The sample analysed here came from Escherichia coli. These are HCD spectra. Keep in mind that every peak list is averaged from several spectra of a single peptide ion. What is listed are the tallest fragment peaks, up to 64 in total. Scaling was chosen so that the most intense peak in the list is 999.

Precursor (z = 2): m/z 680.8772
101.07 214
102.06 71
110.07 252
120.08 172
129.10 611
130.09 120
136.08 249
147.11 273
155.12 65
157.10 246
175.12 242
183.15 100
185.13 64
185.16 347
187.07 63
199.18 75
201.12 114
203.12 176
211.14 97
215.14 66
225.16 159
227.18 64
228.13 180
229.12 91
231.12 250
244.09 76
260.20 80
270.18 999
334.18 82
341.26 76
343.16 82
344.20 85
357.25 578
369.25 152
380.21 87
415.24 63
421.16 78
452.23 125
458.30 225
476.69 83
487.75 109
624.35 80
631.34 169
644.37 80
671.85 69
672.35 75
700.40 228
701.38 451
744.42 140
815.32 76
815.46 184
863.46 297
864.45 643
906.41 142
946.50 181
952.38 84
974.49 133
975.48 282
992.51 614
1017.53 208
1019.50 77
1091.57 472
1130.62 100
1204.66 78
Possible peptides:
1. GVIVQYGGQ[Deamidated]TPLK | 0.99
Theoretical neutral mass: 1359.7398 Da; Bonds covered: 10 of 12; From protein: Carbamoyl phosphate synthase large chain (carB, P00968); Protein positions: 637-649; Order taken from the database: G1-V2, G8-Q9
Fragment ions:
m/z 147.11: y1
m/z 260.20: y2
m/z 357.25: y3
m/z 458.30: y4
m/z 644.37: y6
m/z 701.38: y7
m/z 864.45: y8
m/z 992.51: y9
m/z 1091.57: y10
m/z 1204.66: y11
m/z 157.10: b2
m/z 270.18: b3
m/z 369.25: b4
m/z 130.09: y1-NH3
m/z 974.49: y9-H2O
m/z 975.48: y9-NH3
m/z 487.75: y9-H2O^2
m/z 129.10: a2
m/z 341.26: a4
m/z 183.15: int. PL-CO
m/z 187.07: int. GQ[Deamidated]
m/z 211.14: int. PL
m/z 228.13: int. VQ
m/z 244.09: int. GGQ[Deamidated]
m/z 101.07: imm(Q)
m/z 136.08: imm(Y)